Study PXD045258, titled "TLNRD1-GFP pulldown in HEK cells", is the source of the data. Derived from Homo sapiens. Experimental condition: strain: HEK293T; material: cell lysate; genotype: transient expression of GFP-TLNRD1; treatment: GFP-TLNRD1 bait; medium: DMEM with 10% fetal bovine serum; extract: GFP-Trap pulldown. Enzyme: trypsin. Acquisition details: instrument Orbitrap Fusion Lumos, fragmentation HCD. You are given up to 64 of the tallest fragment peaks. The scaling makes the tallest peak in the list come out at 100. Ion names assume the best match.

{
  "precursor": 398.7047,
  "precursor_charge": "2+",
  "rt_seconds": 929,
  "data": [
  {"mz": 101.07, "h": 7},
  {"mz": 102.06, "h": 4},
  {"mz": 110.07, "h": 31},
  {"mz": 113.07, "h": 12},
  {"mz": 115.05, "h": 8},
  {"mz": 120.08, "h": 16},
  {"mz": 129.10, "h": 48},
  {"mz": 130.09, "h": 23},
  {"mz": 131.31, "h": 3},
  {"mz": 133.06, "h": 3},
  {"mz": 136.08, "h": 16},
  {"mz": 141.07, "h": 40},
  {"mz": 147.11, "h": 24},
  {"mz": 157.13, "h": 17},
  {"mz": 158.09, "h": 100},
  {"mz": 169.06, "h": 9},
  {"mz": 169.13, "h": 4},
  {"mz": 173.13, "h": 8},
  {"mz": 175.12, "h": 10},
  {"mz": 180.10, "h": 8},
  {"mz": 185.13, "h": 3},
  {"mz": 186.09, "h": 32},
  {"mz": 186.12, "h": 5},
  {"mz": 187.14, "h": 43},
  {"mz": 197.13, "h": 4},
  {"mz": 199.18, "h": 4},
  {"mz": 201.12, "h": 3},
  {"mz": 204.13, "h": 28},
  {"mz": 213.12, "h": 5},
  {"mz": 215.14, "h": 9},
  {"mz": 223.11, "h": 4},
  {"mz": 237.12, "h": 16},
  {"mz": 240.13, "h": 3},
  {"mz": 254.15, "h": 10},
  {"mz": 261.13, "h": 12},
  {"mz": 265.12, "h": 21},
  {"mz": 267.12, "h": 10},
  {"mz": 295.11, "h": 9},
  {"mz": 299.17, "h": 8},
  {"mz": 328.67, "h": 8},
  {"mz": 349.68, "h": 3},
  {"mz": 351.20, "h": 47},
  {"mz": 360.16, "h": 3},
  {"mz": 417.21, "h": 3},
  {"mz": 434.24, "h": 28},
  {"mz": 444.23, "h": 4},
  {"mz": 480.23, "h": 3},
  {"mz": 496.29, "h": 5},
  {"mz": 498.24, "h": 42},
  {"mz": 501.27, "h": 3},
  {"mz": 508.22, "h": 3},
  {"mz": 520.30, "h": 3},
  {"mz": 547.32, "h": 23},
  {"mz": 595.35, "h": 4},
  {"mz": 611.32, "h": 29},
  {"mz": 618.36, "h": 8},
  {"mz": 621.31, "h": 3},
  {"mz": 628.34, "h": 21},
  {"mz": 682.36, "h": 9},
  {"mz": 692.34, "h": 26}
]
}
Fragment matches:
ion	m/z
immonium F	120.08
y1-H2O	129.10
y1-NH3	130.09
y1	147.11
internal AI-CO	157.13
a2	158.09
b2-NH3	169.06
internal AI	185.13
b2	186.09
y2-H2O	186.12
y2	204.13
internal IM[Oxidation]	261.13
internal M[Oxidation]F-CO	267.12
internal M[Oxidation]F	295.11
b3	299.17
y3	351.20
y4-CH4SO	434.24
y4-H2O	480.23
y4	498.24
y5-CH4SO	547.32
y5	611.32
y6-CH4SO	618.36
y6	682.36
Match: NAIM[Oxidation]FGK, almost certain
Formula: C35H57N9O10S | Bond coverage: 6 of 6 | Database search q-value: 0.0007 | Source protein: FACT complex subunit SPT16 (SUPT16H, Q9Y5B9) | Position in protein: 726-732 | Species: Homo sapiens | Order taken from the database: none